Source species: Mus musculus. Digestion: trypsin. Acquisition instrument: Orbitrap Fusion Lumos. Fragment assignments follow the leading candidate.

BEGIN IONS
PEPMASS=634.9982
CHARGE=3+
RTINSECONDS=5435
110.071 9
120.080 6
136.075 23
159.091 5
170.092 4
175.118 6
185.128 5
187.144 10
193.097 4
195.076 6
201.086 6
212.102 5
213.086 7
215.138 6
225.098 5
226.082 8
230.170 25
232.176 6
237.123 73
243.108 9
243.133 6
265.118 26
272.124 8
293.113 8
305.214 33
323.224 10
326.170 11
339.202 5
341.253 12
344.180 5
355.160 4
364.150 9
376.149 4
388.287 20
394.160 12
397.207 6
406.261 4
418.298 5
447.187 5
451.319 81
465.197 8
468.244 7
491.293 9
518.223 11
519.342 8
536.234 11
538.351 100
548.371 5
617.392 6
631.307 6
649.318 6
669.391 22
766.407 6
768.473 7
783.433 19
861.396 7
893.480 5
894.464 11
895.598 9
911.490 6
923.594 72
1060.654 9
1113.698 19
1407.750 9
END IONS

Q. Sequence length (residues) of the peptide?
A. Its length is 14 residues.

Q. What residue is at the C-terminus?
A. K, that is, lysine.

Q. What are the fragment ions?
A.
y(1) +K[+304.2071]: 451.319
y(2) +S: 538.351
y(3) +M: 669.391
y(4) +N: 783.433
y(5) +Q: 911.490
b(2) +TY: 265.118
b(3) +E: 394.160
b(4) +A: 465.197
b(5) +A: 536.234
b(6) +L: 649.318
y(4)-17: 766.407
y(5)-18: 893.480
y(5)-17: 894.464
b(3)-18: 376.149
b(4)-18: 447.187
b(5)-18: 518.223
b(6)-18: 631.307
b(8)-18: 861.396
a(2): 237.123
internal AL: 185.128
internal TI-28: 187.144
internal EA: 201.086
internal TI: 215.138
internal QN: 243.108
internal LE: 243.133
internal EAA: 272.124
internal YE: 293.113
internal LET-18: 326.170
internal LET: 344.180
internal YEA: 364.150
Y immonium: 136.075
tag ion: 305.214

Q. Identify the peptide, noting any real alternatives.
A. TYEAALETIQNMSK[+304.2071]
Match confidence: 99%

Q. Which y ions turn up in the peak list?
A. y1, y2, y3, y4 and y5.

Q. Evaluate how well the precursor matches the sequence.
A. Computed m/z 634.9982, giving -0.1 ppm error.

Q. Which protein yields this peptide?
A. 26S proteasome non-ATPase regulatory subunit 11 (Psmd11, Q8BG32), residues 396 to 409.

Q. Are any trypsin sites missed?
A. The peptide contains none.